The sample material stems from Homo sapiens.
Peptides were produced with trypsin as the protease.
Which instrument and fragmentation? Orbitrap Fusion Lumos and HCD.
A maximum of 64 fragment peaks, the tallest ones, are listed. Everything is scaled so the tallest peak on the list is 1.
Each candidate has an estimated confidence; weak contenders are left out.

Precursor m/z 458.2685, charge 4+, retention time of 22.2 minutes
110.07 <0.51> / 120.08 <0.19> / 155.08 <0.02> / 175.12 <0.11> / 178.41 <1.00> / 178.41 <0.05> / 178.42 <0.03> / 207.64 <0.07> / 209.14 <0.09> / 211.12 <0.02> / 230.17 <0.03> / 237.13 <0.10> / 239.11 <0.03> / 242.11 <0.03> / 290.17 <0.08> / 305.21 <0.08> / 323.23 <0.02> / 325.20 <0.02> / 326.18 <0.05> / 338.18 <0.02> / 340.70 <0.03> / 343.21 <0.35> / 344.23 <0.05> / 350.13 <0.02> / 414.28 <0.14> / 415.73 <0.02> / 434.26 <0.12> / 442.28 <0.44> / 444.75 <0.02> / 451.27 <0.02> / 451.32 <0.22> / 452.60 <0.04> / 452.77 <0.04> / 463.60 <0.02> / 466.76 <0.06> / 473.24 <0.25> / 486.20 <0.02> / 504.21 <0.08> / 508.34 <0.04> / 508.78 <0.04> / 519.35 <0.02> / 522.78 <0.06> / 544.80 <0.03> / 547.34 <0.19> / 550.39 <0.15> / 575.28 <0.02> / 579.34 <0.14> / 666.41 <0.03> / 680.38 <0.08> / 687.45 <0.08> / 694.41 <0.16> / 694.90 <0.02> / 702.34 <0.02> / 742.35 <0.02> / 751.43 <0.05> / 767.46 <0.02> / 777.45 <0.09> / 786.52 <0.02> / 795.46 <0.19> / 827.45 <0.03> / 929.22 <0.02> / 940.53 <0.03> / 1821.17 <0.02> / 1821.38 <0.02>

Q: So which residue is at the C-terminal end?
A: Lysine (K).

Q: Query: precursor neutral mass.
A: 1829.045 Da, found by subtracting 1.00728 from the m/z and multiplying the difference by 4.

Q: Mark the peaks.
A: 110.07 -> immonium H, 120.08 -> immonium F, 242.11 -> int(PGS), 305.21 -> intact tag, 344.23 -> y3^2+, 350.13 -> int(SFD), 414.28 -> a1, 415.73 -> b5^2+, 442.28 -> b1, 451.32 -> y1, 463.60 -> y10^3+, 473.24 -> b6^2+, 504.21 -> int(PGSFD), 522.78 -> b7^2+, 550.39 -> y2, 687.45 -> y3, 694.90 -> y10^2+, 786.52 -> y4

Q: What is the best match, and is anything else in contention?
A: {"(tmtpro)-HPGSFDVVHVK(tmtpro)": 0.99}